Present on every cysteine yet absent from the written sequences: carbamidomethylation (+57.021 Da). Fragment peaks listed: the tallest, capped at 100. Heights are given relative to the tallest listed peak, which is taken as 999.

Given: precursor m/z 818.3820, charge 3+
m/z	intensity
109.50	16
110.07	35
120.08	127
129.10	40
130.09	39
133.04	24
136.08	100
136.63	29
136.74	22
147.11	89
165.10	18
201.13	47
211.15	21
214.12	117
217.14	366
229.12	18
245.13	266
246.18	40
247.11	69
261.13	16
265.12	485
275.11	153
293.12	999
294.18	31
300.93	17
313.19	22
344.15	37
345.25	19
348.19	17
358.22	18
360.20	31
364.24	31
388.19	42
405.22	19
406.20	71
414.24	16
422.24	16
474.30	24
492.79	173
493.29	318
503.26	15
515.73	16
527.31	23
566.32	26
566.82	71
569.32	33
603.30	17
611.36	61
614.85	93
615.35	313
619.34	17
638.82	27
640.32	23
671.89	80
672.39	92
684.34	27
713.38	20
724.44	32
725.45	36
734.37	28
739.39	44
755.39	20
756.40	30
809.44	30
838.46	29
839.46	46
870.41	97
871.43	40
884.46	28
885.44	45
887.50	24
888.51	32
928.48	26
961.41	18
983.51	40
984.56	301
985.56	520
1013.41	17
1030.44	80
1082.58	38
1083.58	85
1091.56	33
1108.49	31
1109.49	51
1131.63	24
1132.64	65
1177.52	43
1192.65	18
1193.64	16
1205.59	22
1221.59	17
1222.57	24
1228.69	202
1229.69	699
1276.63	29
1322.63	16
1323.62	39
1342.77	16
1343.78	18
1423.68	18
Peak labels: 110.07 (immonium H) | 120.08 (immonium F) | 129.10 (y1-H2O) | 130.09 (y1-NH3) | 133.04 (immonium C(cam)) | 136.08 (immonium Y) | 147.11 (y1) | 294.18 (y2) | 348.19 (b5-H2O^2) | 364.24 (b3) | 405.22 (y3-NH3) | 422.24 (y3) | 515.73 (y8^2) | 527.31 (b4) | 569.32 (y4) | 603.30 (b10^2) | 638.82 (b11^2) | 684.34 (y5) | 713.38 (b5) | 870.41 (y7) | 928.48 (b8) | 1013.41 (y8-NH3) | 1030.44 (y8) | 1177.52 (y9) | 1205.59 (b10) | 1276.63 (b11)
Assignment: IIHYWGTGYNAFCGEDFQFK (90%)
Mods: only the fixed ones | Calculated mass: 2452.0947 Da | Mass error: +12.0 ppm | Bond coverage: 13 of 19 | Protein: MurR/RpiR family transcriptional regulator (RAK27_00140, A0AAW9K3Z1) | Species: Carnobacterium maltaromaticum | Precursor neutral mass: 2452.124 Da | Residues whose order the peaks leave open: I1-H3, G6-G8, Y9-N10, G14-E15
Probable co-eluting peptide: VNVTLFDQYYNMK [z=2] - 214.12 (b2) | 313.19 (b3) | 414.24 (b4) | 1108.49 (y8) | 1322.63 (y10)

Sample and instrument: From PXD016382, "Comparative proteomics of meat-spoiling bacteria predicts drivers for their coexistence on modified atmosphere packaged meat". Five meat-spoiling bacteria (Brochothrix thermosphacta and four lactic acid bacteria of the genera Carnobacterium and Leuconostoc) were grown in a meat simulation medium under constant aeration with air, 100% N2, 30% CO2/70% O2 or 30% CO2/70% N2. The study asks how oxygen and carbon dioxide reshape each species' proteome, using label-free quantitative proteomics of exponential-phase cells from triplicate cultures. Sample conditions: material: bacterial cells; medium: meat simulation medium; time: exponential growth phase. Enzyme: trypsin. The instrument in this experiment was Q Exactive HF-X; ions were fragmented by HCD.